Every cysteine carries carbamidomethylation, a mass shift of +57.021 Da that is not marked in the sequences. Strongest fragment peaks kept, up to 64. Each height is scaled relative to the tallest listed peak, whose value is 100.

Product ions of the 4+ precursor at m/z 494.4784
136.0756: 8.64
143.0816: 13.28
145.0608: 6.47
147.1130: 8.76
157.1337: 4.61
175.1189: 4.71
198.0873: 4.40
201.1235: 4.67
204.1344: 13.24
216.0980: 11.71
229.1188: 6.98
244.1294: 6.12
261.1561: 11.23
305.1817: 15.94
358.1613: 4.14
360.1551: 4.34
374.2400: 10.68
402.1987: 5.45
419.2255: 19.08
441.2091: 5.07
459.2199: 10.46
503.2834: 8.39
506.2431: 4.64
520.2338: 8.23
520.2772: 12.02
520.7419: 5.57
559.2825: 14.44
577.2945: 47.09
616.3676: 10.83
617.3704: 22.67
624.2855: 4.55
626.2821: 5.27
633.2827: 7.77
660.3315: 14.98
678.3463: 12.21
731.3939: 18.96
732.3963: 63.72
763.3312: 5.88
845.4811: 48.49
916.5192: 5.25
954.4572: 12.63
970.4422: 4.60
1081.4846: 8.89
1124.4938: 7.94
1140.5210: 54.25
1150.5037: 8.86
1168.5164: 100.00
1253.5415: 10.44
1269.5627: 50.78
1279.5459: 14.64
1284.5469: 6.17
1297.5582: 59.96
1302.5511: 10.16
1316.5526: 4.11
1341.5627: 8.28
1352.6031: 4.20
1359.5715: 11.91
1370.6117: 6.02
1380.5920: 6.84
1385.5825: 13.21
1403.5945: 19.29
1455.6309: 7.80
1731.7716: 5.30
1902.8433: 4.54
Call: SGVNTLTTAVGEETGTNTGK and a calcium ion in place of two protons (+37.947 Da), position not fixed by the fragments
Posterior probability: 90%
From protein: Uncharacterized protein (NVIE_016740, A0A060HS03)
Position in protein: 882-901
Measured neutral mass: 1973.884 Da
Peaks accounted for: 147.11 (y1 +K); 204.13 (y2 +G); 305.18 (y3 +T); 419.23 (y4 +N); 520.28 (y5 +T); 577.29 (y6 +G); 678.35 (y7 +T); 1302.55 (y13); 1403.59 (y14 +T); 1731.77 (y17 +NTL); 145.06 (b2 +SG); 244.13 (b3 +V); 459.22 (b5 +NT); 1168.52 (b12); 1297.56 (b13 +E); 1455.63 (b15 +TG); 402.20 (y4-NH3); 559.28 (y6-H2O); 660.33 (y7-H2O); 1284.55 (y13-H2O); 1385.58 (y14-H2O); 441.21 (b5-H2O); 1150.50 (b12-H2O); 1279.55 (b13-H2O); 1380.59 (b14-H2O); 1140.52 (a12); 1269.56 (a13); 198.09 (NT-H2O internal); 216.10 (NT internal)

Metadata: Sample species: Nitrososphaera viennensis EN76. Conditions of this sample: strain: EN76; material: membrane fraction; medium: freshwater medium with ammonium chloride and pyruvate; setting: continuous bioreactor culture; extract: n-dodecyl-beta-D-maltoside solubilised membrane proteins, gel bands. Cleavage enzyme: trypsin. Measurements were performed with Q Exactive HF as the instrument. Where isotope peaks gave a fragment's charge, it was converted to its singly charged m/z.